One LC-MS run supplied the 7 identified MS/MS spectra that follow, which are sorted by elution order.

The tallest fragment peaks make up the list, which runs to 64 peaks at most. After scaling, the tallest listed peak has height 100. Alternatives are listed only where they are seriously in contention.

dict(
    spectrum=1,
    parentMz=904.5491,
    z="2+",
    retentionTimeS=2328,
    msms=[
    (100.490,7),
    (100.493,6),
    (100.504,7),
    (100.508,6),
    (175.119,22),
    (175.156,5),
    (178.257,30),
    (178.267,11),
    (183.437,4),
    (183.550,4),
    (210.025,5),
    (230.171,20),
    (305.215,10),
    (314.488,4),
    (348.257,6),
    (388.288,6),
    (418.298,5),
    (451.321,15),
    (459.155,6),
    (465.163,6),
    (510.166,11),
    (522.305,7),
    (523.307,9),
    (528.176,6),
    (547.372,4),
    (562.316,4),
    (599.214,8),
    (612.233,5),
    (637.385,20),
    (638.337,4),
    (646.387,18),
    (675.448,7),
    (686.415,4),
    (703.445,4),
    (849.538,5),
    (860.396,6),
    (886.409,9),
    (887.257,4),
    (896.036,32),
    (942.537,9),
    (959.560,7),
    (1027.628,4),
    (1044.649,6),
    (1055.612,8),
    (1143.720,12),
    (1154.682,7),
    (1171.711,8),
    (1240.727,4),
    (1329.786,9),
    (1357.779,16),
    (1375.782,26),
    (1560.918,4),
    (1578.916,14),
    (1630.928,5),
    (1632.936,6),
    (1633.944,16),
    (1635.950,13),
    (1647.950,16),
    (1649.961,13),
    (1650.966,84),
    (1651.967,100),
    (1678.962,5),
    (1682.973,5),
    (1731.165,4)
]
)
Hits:
#1 [TMTpro]-LREQQLVGEK[TMTpro] (prob. 98%)
Fragment assignments: whole tag = 305.215, b1 = 418.298, y1 = 451.321, y3 = 637.385, a3 = 675.448, b3-NH3 = 686.415, b3 = 703.445, y5 = 849.538, precursor-NH3(2+) = 896.036, b5-NH3 = 942.537, b5 = 959.560, b6-NH3 = 1055.612, a7 = 1143.720, b7-NH3 = 1154.682, b7 = 1171.711, a9 = 1329.786, b9 = 1357.779

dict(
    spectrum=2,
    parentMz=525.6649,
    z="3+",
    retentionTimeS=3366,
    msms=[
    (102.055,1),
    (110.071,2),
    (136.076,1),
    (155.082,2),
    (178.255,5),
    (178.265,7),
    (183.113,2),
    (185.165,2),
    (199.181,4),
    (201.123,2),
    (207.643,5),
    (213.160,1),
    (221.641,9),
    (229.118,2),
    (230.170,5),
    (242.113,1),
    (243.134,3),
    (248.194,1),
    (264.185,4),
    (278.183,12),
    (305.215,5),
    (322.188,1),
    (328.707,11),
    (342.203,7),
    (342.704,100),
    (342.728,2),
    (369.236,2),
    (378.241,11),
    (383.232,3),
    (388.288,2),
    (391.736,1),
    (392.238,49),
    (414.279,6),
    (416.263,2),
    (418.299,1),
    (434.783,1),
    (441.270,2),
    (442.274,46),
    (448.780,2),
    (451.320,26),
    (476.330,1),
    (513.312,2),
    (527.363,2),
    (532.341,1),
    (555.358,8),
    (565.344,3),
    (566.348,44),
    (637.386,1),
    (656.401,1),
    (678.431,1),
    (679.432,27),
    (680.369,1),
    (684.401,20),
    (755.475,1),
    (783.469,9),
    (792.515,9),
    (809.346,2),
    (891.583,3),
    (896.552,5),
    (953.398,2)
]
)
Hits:
#1 [TMTpro]-HIEVLIDK[TMTpro] (prob. 99%)
Fragment assignments: immonium E = 102.055, immonium H = 110.071, VL-CO internal = 185.165, EV-CO internal = 201.123, VL internal = 213.160, b1(2+) = 221.641, EV internal = 229.118, IE internal = 243.134, b2(2+) = 278.183, whole tag = 305.215, IEV internal = 342.203, b3(2+) = 342.704, b4-H2O(2+) = 383.232, b4(2+) = 392.238, a1 = 414.279, VLID internal = 441.270, b1 = 442.274, b5(2+) = 448.780, y1 = 451.320, a2 = 527.363, b2 = 555.358, y2 = 566.348, a3 = 656.401, y3 = 679.432, b3 = 684.401, a4 = 755.475, b4 = 783.469, y4 = 792.515, y5 = 891.583, b5 = 896.552

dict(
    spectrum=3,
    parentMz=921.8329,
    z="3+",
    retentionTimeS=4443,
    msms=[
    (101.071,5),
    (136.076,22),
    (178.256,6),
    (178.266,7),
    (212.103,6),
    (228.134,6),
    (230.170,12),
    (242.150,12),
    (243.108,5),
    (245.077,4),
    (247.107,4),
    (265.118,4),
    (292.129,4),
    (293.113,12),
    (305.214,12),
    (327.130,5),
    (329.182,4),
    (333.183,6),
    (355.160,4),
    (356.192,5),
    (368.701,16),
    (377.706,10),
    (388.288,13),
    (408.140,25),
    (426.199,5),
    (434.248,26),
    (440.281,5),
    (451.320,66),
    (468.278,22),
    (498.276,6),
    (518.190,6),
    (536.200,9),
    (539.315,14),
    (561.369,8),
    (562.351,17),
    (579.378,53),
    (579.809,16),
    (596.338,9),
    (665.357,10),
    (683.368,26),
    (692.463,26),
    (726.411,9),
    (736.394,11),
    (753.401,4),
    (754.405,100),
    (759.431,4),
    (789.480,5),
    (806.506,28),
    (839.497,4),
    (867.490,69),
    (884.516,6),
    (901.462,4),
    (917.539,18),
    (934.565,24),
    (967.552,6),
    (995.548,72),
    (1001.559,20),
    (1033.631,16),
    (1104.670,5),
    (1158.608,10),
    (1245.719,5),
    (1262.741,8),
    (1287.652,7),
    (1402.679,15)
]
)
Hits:
#1 [TMTpro]-YAGSALQYEDVGTAVQNLQK[TMTpro] (prob. 99%)
Fragment assignments: immonium Q = 101.071, immonium Y = 136.076, VQ internal = 228.134, LQ internal = 242.150, QN internal = 243.108, ED internal = 245.077, YE-CO internal = 265.118, QY internal = 292.129, YE internal = 293.113, whole tag = 305.214, GSAL internal = 329.182, QNL internal = 356.192, YED internal = 408.140, a1 = 440.281, y1 = 451.320, b1 = 468.278, QYED internal = 536.200, b2 = 539.315, y2-H2O = 561.369, y2-NH3 = 562.351, y2 = 579.378, b3 = 596.338, b4-H2O = 665.357, b4 = 683.368, y3 = 692.463, a5 = 726.411, b5-H2O = 736.394, b5 = 754.405, y4-NH3 = 789.480, y4 = 806.506, a6 = 839.497, b6 = 867.490, y5-NH3 = 917.539, y5 = 934.565, a7 = 967.552, b7 = 995.548, y6 = 1033.631, y7 = 1104.670, b8 = 1158.608, y9-NH3 = 1245.719, y9 = 1262.741, b9 = 1287.652, b10 = 1402.679

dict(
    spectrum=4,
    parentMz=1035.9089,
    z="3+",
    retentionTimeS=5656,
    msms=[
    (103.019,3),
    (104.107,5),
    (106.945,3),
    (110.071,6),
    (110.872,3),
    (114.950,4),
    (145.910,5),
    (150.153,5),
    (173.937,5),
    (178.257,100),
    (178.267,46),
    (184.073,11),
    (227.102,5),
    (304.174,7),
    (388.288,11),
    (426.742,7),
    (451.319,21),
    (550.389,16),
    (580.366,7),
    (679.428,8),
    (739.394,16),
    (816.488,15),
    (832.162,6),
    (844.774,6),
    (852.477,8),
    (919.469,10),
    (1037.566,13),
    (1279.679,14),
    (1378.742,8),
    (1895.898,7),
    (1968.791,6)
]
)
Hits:
#1 [TMTpro]-TFEGLGQLEVLTLNDNQIHEVK[TMTpro] (prob. 90%)
Fragment assignments: immonium H = 110.071, y1 = 451.319, y2 = 550.389, y3 = 679.428, b4 = 739.394, y4 = 816.488, b5 = 852.477, b7 = 1037.566, b9 = 1279.679, b10 = 1378.742

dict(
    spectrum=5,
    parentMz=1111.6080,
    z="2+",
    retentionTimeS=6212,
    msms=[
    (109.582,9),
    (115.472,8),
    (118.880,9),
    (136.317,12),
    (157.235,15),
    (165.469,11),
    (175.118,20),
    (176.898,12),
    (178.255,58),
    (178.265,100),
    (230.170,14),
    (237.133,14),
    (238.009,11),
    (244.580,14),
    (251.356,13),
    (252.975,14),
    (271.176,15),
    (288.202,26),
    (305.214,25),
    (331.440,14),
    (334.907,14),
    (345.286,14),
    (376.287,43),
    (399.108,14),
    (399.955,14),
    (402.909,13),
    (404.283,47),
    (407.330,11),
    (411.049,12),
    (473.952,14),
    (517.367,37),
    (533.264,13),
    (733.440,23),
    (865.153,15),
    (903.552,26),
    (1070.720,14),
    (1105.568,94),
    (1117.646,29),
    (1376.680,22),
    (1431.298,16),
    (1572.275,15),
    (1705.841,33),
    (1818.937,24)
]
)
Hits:
#1 [TMTpro]-VLSELGVDAQSLSAMEIR (prob. 90%)
Fragment assignments: y1 = 175.118, y2-NH3 = 271.176, y2 = 288.202, whole tag = 305.214, a1 = 376.287, b1 = 404.283, b2 = 517.367, b4 = 733.440, b6 = 903.552, y10 = 1105.568, b8 = 1117.646, y13 = 1376.680, y16 = 1705.841, y17 = 1818.937

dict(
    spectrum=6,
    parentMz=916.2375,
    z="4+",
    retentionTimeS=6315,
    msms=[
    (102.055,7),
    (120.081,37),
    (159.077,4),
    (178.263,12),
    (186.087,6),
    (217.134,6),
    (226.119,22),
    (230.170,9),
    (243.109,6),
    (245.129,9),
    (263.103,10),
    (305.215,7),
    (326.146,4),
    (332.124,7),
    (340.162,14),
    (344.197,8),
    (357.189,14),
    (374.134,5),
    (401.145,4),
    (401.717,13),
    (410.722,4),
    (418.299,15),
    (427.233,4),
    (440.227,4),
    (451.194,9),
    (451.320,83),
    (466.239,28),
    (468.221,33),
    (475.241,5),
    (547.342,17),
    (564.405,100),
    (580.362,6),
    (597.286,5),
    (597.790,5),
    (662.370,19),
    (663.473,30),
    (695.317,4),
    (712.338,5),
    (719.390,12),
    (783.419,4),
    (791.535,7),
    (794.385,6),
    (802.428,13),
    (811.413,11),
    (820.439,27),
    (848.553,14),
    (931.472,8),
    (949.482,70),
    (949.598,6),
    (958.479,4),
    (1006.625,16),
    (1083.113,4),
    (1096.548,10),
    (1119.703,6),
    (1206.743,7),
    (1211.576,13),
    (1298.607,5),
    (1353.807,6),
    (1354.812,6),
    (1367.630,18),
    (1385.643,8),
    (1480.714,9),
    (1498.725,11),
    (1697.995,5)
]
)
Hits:
#1 [TMTpro]-LEDGTEFDSSLPQNQPFVFSLGTGQVIK[TMTpro] (prob. 99%)
Fragment assignments: immonium E = 102.055, immonium F = 120.081, GT internal = 159.077, GQ internal = 186.087, PF-CO internal = 217.134, PQ internal = 226.119, QN internal = 243.109, PF internal = 245.129, FD internal = 263.103, whole tag = 305.215, PQN internal = 340.162, PFV internal = 344.197, b1 = 418.299, y1 = 451.320, PQNQ internal = 468.221, b2 = 547.342, y2 = 564.405, b3 = 662.370, y3 = 663.473, PQNQPF internal = 712.338, b4 = 719.390, y4 = 791.535, b5-H2O = 802.428, b5 = 820.439, y5 = 848.553, b6-H2O = 931.472, b6 = 949.482, y6 = 949.598, y7 = 1006.625, b7 = 1096.548, y8 = 1119.703, y9 = 1206.743, b8 = 1211.576, b9 = 1298.607, y10 = 1353.807, y10 isotope = 1354.812, b10-H2O = 1367.630, b10 = 1385.643, b11-H2O = 1480.714, b11 = 1498.725

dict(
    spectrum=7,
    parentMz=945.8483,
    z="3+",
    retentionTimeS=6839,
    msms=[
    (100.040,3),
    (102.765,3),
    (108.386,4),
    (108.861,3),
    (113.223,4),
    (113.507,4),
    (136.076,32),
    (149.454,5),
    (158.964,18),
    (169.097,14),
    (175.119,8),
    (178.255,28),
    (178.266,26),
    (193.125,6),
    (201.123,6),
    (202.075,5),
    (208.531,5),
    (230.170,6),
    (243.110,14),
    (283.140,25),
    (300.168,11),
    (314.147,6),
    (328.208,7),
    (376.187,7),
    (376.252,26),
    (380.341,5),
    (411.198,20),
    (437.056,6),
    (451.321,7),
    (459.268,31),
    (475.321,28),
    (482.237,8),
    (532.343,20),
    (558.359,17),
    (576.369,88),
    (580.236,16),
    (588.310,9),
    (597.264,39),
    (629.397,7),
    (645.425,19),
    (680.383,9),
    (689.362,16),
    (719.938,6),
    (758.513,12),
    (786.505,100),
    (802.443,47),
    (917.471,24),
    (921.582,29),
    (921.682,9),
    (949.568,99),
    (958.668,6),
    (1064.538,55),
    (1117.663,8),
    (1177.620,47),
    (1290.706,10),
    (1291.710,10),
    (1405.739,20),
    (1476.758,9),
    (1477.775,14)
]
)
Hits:
#1 [TMTpro]-AVTPLYPANQADIIFDITEGNLR (prob. 99%)
Fragment assignments: immonium Y = 136.076, PA internal = 169.097, y1 = 175.119, VT internal = 201.123, NQ internal = 243.110, PAN internal = 283.140, ANQ internal = 314.147, IFD internal = 376.187, b1 = 376.252, PANQ internal = 411.198, y4 = 459.268, b2 = 475.321, PANQA internal = 482.237, b3-H2O = 558.359, b3 = 576.369, y5 = 588.310, PANQAD internal = 597.264, y6 = 689.362, a5 = 758.513, b5 = 786.505, y7 = 802.443, y8 = 917.471, b6 = 949.568, y9 = 1064.538, b8 = 1117.663, y10 = 1177.620, y11 = 1290.706, y11 isotope = 1291.710, y12 = 1405.739

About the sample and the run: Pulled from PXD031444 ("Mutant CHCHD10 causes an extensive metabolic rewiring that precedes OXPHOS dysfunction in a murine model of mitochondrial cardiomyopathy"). The specimen is from Mus musculus. Experimental condition: material: heart. Proteins were digested with trypsin. Instrument: Orbitrap Fusion Lumos, HCD.